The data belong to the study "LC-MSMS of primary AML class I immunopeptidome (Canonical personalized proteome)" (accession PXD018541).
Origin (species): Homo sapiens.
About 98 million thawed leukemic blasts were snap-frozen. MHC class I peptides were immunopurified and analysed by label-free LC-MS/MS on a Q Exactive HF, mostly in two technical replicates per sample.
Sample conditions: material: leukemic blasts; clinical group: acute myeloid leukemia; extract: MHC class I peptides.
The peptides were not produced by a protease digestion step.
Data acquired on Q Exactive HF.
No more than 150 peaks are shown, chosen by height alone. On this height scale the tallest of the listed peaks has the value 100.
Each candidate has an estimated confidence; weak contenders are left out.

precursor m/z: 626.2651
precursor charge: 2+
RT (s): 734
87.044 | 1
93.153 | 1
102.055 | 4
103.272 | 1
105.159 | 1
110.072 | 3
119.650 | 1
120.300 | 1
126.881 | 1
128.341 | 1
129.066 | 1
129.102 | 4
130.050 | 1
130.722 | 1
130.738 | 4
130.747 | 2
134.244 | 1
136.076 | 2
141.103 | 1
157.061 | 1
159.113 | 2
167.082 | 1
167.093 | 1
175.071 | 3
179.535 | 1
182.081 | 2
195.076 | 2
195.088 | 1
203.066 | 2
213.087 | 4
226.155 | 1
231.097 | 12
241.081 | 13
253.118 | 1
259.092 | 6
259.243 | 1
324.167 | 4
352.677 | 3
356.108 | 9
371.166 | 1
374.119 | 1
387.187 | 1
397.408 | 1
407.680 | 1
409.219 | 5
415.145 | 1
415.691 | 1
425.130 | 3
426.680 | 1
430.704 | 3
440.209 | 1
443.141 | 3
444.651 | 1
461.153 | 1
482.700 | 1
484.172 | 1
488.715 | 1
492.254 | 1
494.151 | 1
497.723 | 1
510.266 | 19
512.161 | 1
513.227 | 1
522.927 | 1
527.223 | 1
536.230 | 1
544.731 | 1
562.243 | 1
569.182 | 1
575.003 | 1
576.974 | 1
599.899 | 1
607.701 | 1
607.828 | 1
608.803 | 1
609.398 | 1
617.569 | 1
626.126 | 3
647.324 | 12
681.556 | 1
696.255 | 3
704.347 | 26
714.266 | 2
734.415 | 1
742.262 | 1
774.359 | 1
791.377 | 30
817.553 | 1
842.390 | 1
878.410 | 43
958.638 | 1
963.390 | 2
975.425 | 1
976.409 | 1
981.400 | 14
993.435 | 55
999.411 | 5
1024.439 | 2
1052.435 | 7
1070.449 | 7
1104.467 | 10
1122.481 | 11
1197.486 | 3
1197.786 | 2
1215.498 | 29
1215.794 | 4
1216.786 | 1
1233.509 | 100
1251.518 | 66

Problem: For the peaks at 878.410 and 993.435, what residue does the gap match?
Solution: The two peaks differ by 115.025; this matches aspartate (D), residue mass 115.027.

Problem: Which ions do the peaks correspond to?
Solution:
182.081: y1
253.118: y2
409.219: y3
510.266: y4
647.324: y5
324.167: y5^2
704.347: y6
352.677: y6^2
791.377: y7
878.410: y8
993.435: y9
1122.481: y10
259.092: b2
374.119: b3
461.153: b4
742.262: b7
999.411: b9
1070.449: b10
492.254: y4-H2O
774.359: y7-NH3
387.187: y7-H2O^2
430.704: y8-H2O^2
975.425: y9-H2O
976.409: y9-NH3
1104.467: y10-H2O
241.081: b2-H2O
356.108: b3-H2O
443.141: b4-H2O
981.400: b9-H2O
1052.435: b10-H2O
102.055: a1
231.097: a2
714.266: a7
1251.518: precursor
157.061: internal SS-H2O
167.093: internal GH-CO
175.071: internal SS
195.088: internal GH
203.066: internal DS
110.072: imm. H
136.076: imm. Y

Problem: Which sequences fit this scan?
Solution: EEDSSGHTRAY (confidence 0.99)

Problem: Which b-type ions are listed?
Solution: b2, b3, b4, b7, b9 and b10.

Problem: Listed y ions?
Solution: y1, y2, y3, y4, y5, y6, y7, y8, y9 and y10.

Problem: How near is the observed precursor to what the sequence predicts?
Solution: Calculation gives m/z 626.2655, hence an error of -0.6 ppm.